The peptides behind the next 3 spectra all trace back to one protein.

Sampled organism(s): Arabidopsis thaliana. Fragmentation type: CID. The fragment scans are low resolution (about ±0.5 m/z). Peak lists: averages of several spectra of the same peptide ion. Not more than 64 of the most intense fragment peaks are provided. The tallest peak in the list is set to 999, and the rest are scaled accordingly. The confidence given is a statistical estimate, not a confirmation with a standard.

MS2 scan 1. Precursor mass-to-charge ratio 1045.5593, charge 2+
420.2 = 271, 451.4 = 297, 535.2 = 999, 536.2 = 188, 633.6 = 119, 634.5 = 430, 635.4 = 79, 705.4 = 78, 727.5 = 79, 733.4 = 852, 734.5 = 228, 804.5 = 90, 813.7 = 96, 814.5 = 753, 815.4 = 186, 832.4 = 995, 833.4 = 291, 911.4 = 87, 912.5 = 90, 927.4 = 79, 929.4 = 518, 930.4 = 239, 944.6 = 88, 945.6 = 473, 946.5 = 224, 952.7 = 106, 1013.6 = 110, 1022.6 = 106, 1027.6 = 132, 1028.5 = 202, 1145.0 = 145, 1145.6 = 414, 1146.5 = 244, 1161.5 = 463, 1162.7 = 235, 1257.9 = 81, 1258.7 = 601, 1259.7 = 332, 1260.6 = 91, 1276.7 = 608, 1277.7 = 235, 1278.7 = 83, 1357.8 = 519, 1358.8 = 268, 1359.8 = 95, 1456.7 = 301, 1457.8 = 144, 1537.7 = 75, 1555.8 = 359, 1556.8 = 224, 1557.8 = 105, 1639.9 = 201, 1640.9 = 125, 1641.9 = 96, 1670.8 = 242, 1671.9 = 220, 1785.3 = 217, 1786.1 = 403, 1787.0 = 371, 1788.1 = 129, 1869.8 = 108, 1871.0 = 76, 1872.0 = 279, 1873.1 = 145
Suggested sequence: (itraq8)-DDVVVLTDDSFEK(itraq8)
Estimated confidence: near certain, 99%
Fragment annotation:
420.2 = 271 <b1>, 451.4 = 297 <y1>, 535.2 = 999 <b2>, 536.2 = 188 <b2 isotope>, 633.6 = 119 <unknown>, 634.5 = 430 <b3>, 635.4 = 79 <b3 isotope>, 705.4 = 78 <a4>, 727.5 = 79 <y3>, 733.4 = 852 <b4>, 734.5 = 228 <b4 isotope>, 804.5 = 90 <a5>, 813.7 = 96 <unknown>, 814.5 = 753 <y4>, 815.4 = 186 <y4 isotope>, 832.4 = 995 <b5>, 833.4 = 291 <b5 isotope>, 911.4 = 87 <y5-H2O>, 912.5 = 90 <y5-NH3>, 927.4 = 79 <b6-H2O>, 929.4 = 518 <y5>, 930.4 = 239 <y5 isotope>, 944.6 = 88 <unknown>, 945.6 = 473 <b6>, 946.5 = 224 <b6 isotope>, 952.7 = 106 <unknown>, 1013.6 = 110 <unknown>, 1022.6 = 106 <unknown>, 1027.6 = 132 <y6-NH3>, 1028.5 = 202 <b7-H2O>, 1145.0 = 145 <unknown>, 1145.6 = 414 <y7>, 1146.5 = 244 <y7 isotope>, 1161.5 = 463 <b8>, 1162.7 = 235 <unknown>, 1257.9 = 81 <unknown>, 1258.7 = 601 <y8>, 1259.7 = 332 <y8 isotope>, 1260.6 = 91 <unknown>, 1276.7 = 608 <b9>, 1277.7 = 235 <b9 isotope>, 1278.7 = 83 <unknown>, 1357.8 = 519 <y9>, 1358.8 = 268 <y9 isotope>, 1359.8 = 95 <unknown>, 1456.7 = 301 <y10>, 1457.8 = 144 <y10 isotope>, 1537.7 = 75 <y11-H2O>, 1555.8 = 359 <y11>, 1556.8 = 224 <y11 isotope>, 1557.8 = 105 <unknown>, 1639.9 = 201 <b12>, 1640.9 = 125 <b12 isotope>, 1641.9 = 96 <unknown>, 1670.8 = 242 <y12>, 1671.9 = 220 <y12 isotope>, 1785.3 = 217 <unknown>, 1786.1 = 403 <unknown>, 1787.0 = 371 <unknown>, 1788.1 = 129 <unknown>, 1869.8 = 108 <unknown>, 1871.0 = 76 <unknown>, 1872.0 = 279 <unknown>, 1873.1 = 145 <unknown>

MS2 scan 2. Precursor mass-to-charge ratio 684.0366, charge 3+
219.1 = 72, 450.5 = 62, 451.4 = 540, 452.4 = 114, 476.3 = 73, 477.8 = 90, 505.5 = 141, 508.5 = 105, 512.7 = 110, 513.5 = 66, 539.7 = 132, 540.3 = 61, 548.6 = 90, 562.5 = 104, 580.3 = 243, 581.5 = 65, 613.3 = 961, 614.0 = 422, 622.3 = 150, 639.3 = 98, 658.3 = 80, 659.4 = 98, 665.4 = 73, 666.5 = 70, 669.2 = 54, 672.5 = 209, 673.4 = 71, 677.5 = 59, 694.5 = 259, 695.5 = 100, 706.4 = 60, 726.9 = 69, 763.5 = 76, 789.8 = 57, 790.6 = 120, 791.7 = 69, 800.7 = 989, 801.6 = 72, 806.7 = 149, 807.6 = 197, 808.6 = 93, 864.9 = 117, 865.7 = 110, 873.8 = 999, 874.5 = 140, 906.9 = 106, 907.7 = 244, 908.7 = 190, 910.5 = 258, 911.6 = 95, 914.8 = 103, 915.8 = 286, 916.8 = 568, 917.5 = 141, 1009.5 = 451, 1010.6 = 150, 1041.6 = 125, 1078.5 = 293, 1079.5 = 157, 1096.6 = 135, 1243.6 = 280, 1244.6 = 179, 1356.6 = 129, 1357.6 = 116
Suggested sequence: (itraq8)-DLDDFVSFINEK(itraq8)
Estimated confidence: near certain, 99%
Fragment annotation:
219.1 = 72 <unknown>, 450.5 = 62 <unknown>, 451.4 = 540 <y1>, 452.4 = 114 <y1 isotope>, 476.3 = 73 <unknown>, 477.8 = 90 <y5 2+>, 505.5 = 141 <b6 2+ or a2>, 508.5 = 105 <unknown>, 512.7 = 110 <unknown>, 513.5 = 66 <unknown>, 539.7 = 132 <unknown>, 540.3 = 61 <unknown>, 548.6 = 90 <unknown>, 562.5 = 104 <unknown>, 580.3 = 243 <y2>, 581.5 = 65 <y2 isotope>, 613.3 = 961 <b8-H2O 2+>, 614.0 = 422 <unknown>, 622.3 = 150 <b8 2+>, 639.3 = 98 <unknown>, 658.3 = 80 <unknown>, 659.4 = 98 <unknown>, 665.4 = 73 <unknown>, 666.5 = 70 <unknown>, 669.2 = 54 <unknown>, 672.5 = 209 <unknown>, 673.4 = 71 <unknown>, 677.5 = 59 <y3-NH3>, 694.5 = 259 <y3>, 695.5 = 100 <y3 isotope>, 706.4 = 60 <unknown>, 726.9 = 69 <b10-H2O 2+>, 763.5 = 76 <b4>, 789.8 = 57 <unknown>, 790.6 = 120 <unknown>, 791.7 = 69 <unknown>, 800.7 = 989 <b11 2+>, 801.6 = 72 <unknown>, 806.7 = 149 <unknown>, 807.6 = 197 <y4>, 808.6 = 93 <y4 isotope>, 864.9 = 117 <unknown>, 865.7 = 110 <unknown>, 873.8 = 999 <unknown>, 874.5 = 140 <unknown>, 906.9 = 106 <unknown>, 907.7 = 244 <unknown>, 908.7 = 190 <unknown>, 910.5 = 258 <b5>, 911.6 = 95 <b5 isotope>, 914.8 = 103 <unknown>, 915.8 = 286 <unknown>, 916.8 = 568 <unknown>, 917.5 = 141 <unknown>, 1009.5 = 451 <b6>, 1010.6 = 150 <b6 isotope>, 1041.6 = 125 <y6>, 1078.5 = 293 <b7-H2O>, 1079.5 = 157 <b7-H2O isotope>, 1096.6 = 135 <b7>, 1243.6 = 280 <b8>, 1244.6 = 179 <b8 isotope>, 1356.6 = 129 <b9>, 1357.6 = 116 <b9 isotope>

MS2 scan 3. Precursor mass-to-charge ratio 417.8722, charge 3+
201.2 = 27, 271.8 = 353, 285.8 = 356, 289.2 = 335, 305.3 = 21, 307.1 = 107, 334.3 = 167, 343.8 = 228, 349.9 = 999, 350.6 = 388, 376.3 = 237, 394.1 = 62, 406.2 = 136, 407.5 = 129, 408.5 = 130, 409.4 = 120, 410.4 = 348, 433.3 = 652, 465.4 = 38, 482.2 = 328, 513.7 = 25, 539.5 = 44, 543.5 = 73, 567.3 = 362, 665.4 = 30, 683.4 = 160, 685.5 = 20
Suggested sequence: (itraq8)-AGHDYDGGR
Estimated confidence: near certain, 99%
Fragment annotation:
201.2 = 27 <unknown>, 271.8 = 353 <unknown>, 285.8 = 356 <b3 2+>, 289.2 = 335 <y3>, 305.3 = 21 <unknown>, 307.1 = 107 <unknown>, 334.3 = 167 <b4-H2O 2+>, 343.8 = 228 <unknown>, 349.9 = 999 <unknown>, 350.6 = 388 <unknown>, 376.3 = 237 <b1>, 394.1 = 62 <unknown>, 406.2 = 136 <unknown>, 407.5 = 129 <unknown>, 408.5 = 130 <unknown>, 409.4 = 120 <unknown>, 410.4 = 348 <y7 2+>, 433.3 = 652 <b2>, 465.4 = 38 <unknown>, 482.2 = 328 <b6 2+>, 513.7 = 25 <unknown>, 539.5 = 44 <b8 2+>, 543.5 = 73 <unknown>, 567.3 = 362 <y5>, 665.4 = 30 <y6-NH3>, 683.4 = 160 <unknown>, 685.5 = 20 <b4>

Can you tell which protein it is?
Protein disulfide-isomerase like 2-1 (PDIL2-1, O22263).

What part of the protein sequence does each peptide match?
DDVVVLTDDSFEK (23-35), AGHDYDGGR (228-236), DLDDFVSFINEK (237-248).

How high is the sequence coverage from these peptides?
The peptides cover 34 of the 361 residues, i.e. 9%.